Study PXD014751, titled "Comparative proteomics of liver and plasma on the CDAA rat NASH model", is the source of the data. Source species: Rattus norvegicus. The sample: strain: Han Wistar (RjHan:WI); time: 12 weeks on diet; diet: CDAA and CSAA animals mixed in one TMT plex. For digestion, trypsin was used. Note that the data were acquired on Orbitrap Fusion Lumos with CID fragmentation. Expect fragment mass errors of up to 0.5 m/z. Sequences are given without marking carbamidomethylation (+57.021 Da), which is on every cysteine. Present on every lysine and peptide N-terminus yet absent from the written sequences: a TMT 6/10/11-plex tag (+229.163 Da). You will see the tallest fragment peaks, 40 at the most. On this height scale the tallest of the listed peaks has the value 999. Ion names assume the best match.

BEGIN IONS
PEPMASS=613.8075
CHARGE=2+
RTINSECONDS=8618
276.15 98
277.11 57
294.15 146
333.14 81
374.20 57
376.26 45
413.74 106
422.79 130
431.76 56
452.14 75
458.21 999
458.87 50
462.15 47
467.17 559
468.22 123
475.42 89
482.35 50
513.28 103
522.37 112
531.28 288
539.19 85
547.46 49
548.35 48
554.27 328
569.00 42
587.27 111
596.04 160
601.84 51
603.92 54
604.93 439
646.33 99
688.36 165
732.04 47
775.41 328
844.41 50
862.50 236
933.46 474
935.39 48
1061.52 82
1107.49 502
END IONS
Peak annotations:
| m/z | ion |
|---|---|
| 294.15 | y2 +QF |
| 452.14 | y4 +SA |
| 539.19 | y5 +S |
| 587.27 | b3 +EDI |
| 688.36 | b4 +T |
| 775.41 | b5 +S |
| 862.50 | b6 +S |
| 933.46 | b7 +A |
| 1061.52 | b8 +Q |
| 276.15 | y2-H2O |
| 844.41 | b6-H2O |
| 604.93 | prec-H2O(2+) |
Suggested sequence: EDITSSAQF (high, 99%)
Chemical formula: C50[13C]4H84N11[15N]O20
Calculated monoisotopic mass: 1225.6029 Da
Precursor mass error: -2.0 ppm
Explained intensity: 34%
Cleavages seen: 6 of 8
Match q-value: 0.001
Protein: Zinc finger RNA-binding protein (Zfr, Q562A2)
Species: Rattus norvegicus
Cleavage: one end was not made by the enzyme
Order taken from the database: E1-I3